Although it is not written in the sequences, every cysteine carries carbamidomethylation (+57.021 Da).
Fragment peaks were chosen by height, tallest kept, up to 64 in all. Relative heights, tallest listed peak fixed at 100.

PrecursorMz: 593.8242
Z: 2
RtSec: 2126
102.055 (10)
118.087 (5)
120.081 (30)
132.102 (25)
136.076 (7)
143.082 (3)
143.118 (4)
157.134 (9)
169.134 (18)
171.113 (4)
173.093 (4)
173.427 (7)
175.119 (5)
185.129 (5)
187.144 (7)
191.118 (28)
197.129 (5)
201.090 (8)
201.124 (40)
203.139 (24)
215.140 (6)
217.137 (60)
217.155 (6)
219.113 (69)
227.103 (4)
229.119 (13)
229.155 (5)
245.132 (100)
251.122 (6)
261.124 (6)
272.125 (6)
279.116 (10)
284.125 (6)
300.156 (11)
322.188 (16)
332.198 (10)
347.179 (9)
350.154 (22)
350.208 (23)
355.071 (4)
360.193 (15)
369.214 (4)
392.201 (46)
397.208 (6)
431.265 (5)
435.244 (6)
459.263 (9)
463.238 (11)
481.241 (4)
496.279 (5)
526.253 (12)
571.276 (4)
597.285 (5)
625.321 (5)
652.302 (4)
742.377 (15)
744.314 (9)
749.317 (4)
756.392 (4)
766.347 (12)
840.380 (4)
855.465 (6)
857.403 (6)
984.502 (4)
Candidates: {"VPYVPEGLEAI": 0.99}
Modified residues: none; Elemental formula: C56H87N11O17; Mass error: +4.8 ppm; Source protein: Replication factor C subunit 2 (RFC2, Q9CAM7); Position in protein: 190-200; Species: Arabidopsis thaliana; Specificity: one end was not made by the enzyme
Peak labels: 102.055 -> immonium E; 132.102 -> y1; 136.076 -> immonium Y; 169.134 -> a2; 185.129 -> y2-H2O; 197.129 -> b2; 203.139 -> y2; 332.198 -> a3; 360.193 -> b3; 431.265 -> a4; 459.263 -> b4; 742.377 -> b7; 855.465 -> b8; 984.502 -> b9

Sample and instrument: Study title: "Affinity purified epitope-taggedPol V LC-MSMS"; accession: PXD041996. Sample origin: Arabidopsis thaliana. Sample conditions: strain: T87 cell line; material: cultured cells; genotype: stably expressing 3xFLAG-10xHis-NRPE1 and GFP; extract: anti-FLAG affinity purified Pol V complex; medium: JPL3 medium. Protein cleavage by trypsin. Note that the data were acquired on Q Exactive with HCD fragmentation.